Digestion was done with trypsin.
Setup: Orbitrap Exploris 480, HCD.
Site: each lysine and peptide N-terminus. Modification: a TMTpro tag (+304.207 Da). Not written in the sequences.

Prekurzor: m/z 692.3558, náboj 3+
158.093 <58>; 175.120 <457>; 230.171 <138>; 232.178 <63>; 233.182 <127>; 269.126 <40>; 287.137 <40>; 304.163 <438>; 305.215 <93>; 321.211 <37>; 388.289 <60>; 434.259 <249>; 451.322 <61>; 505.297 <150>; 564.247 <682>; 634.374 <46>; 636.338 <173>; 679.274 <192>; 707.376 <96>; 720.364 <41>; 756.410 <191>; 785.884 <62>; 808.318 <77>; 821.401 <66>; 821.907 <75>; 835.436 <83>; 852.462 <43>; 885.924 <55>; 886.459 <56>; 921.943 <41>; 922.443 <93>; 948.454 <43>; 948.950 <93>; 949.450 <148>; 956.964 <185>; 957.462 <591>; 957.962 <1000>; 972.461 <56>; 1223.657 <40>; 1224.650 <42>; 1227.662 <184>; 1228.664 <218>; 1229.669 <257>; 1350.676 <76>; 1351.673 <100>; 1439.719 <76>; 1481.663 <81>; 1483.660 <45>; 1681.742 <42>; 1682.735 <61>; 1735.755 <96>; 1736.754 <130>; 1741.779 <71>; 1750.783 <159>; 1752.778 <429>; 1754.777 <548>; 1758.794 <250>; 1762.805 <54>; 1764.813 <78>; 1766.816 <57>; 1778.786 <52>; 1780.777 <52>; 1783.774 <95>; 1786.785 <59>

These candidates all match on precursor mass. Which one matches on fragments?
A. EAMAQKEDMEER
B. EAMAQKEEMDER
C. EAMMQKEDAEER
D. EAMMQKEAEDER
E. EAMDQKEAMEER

Answer: A

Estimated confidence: secure, 99%
Fragment matches: y1-NH3 = 158.093, y1 = 175.120, y2-NH3 = 287.137, y2 = 304.163, whole tag = 305.215, b1 = 434.259, b2 = 505.297, y4 = 564.247, b6²⁺ = 634.374, b3 = 636.338, y5 = 679.274, b4 = 707.376, y9²⁺ = 720.364, b8²⁺ = 756.410, y10²⁺ = 785.884, y6 = 808.318, y11²⁺ = 821.401, y11²⁺ M+1 = 821.907, b5 = 835.436, b10²⁺ = 886.459, y8-H2O = 1350.676, y8-H2O M+1 = 1351.673, y9 = 1439.719